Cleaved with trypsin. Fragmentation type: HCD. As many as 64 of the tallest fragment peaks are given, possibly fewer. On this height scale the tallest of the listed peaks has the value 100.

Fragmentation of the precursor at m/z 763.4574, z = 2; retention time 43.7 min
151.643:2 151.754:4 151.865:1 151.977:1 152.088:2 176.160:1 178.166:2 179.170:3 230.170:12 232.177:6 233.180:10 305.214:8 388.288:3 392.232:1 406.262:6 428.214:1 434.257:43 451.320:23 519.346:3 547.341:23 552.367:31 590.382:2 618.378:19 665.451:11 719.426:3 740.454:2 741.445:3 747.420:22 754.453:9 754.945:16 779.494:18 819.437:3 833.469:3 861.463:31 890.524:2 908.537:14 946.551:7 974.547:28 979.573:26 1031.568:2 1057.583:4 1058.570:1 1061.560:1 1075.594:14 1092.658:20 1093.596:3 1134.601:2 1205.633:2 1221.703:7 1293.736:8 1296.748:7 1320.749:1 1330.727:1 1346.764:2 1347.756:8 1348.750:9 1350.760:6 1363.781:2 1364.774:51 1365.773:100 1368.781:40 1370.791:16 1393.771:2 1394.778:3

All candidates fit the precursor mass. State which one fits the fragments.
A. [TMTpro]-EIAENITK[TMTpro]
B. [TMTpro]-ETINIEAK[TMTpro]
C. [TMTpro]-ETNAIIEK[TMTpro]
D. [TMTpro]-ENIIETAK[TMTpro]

Result: A, [TMTpro]-EIAENITK[TMTpro]. b and y ion matches: 14 for A, 4 for B, 6 for C and 4 for D.

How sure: near certain, 99%
Fragment matches: 434.257 (b1+), 552.367 (y2+), 861.463 (b5+), 974.547 (b6+), 979.573 (y6+), 451.320 (y1+), 547.341 (b2+), 747.420 (b4+), 1092.658 (y7+), 618.378 (b3+), 779.494 (y4+), 754.945 (precursor-NH3++), 908.537 (y5+), 1075.594 (b7+), 665.451 (y3+), 754.453 (precursor-H2O++), 305.214 (tag ion), 946.551 (a6+), 406.262 (a1+), 1057.583 (b7-H2O+), 519.346 (a2+), 833.469 (a5+), 719.426 (a4+), 890.524 (y5-H2O+), 590.382 (a3+), 428.214 (internal IAEN), 1058.570 (b7-NH3+)